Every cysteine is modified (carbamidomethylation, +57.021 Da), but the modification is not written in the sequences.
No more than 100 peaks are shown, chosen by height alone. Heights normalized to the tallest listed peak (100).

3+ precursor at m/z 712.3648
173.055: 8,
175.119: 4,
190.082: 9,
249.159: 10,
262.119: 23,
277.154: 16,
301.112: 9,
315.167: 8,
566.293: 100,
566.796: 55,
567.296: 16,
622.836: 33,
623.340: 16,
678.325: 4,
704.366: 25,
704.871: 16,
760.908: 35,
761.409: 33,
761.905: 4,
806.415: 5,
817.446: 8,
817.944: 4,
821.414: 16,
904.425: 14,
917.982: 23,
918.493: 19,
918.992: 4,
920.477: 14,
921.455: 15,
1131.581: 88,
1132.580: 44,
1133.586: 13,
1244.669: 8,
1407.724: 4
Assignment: DGQSNLLYLPLDKMVEGSR
Reliability: secure
Chemical formula: C92H151N25O31S
Matched intensity: 88%
Bonds covered: 11 of 18
Protein: Protein HflK (hflK, Q88DD5)
Location: 350-368
Species: Pseudomonas putida
Precursor neutral mass: 2134.073 Da
Order not fixed by the main ion series: D1-G2, S4-N5, P10-L11, M14-S18
What each peak is: [(173.06, "b2+"), (175.12, "y1+"), (249.16, "internal LY-CO"), (277.15, "internal LY"), (301.11, "b3+"), (315.17, "internal SNL"), (566.29, "y10++"), (566.80, "y10++ isotope"), (567.30, "y10++ 2nd isotope"), (622.84, "y11++"), (623.34, "y11++ isotope"), (678.33, "y6+"), (704.37, "y12++"), (704.87, "y12++ isotope"), (760.91, "y13++"), (761.41, "y13++ isotope"), (761.91, "y13++ 2nd isotope"), (806.42, "y7+"), (817.45, "y14++"), (817.94, "y14++ isotope"), (904.43, "y8-NH3+"), (917.98, "y16++"), (921.46, "y8+"), (1131.58, "y10+"), (1132.58, "y10+ isotope"), (1133.59, "y10+ 2nd isotope"), (1244.67, "y11+"), (1407.72, "y12+")]

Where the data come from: The sample is from Pseudomonas putida KT2440. Proteins were proteolysed with trypsin. Acquisition was done on LTQ Orbitrap XL.